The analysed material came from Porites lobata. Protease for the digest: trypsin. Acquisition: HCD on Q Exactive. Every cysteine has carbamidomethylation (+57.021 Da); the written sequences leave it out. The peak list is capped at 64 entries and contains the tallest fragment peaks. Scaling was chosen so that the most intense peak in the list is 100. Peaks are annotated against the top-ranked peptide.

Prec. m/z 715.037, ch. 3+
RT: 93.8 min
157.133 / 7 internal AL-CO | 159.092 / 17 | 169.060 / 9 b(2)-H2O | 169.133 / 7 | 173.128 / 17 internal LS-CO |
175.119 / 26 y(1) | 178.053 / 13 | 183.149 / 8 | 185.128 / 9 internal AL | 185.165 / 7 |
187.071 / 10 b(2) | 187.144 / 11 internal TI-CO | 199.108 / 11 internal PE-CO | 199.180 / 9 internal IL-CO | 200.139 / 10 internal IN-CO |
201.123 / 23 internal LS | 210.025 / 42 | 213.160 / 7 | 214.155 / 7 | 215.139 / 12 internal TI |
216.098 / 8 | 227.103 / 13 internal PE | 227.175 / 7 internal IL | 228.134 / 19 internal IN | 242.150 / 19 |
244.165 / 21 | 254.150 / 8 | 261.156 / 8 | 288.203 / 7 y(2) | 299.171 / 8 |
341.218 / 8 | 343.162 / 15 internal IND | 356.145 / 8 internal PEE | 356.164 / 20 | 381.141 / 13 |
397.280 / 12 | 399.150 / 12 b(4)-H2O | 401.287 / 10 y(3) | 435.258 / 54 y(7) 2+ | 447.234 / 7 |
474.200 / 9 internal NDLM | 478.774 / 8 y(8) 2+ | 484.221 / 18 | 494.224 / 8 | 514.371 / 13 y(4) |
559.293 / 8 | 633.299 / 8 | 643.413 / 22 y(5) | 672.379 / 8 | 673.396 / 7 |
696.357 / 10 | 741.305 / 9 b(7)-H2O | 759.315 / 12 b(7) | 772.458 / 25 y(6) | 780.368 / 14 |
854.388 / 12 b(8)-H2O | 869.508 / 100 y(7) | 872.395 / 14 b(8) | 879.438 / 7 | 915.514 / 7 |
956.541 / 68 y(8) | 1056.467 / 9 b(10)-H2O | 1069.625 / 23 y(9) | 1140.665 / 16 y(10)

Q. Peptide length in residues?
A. 19 residues.

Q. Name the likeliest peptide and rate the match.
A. EGETINDLMALSPEEILLR (very high, 99%)

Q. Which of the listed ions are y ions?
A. y1, y2, y3, y4, y5, y6, y7, y8, y9 and y10.

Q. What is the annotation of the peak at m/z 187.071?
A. Peak at m/z 187.071, assigned b(2): the first 2 residues (EG), charge 1+.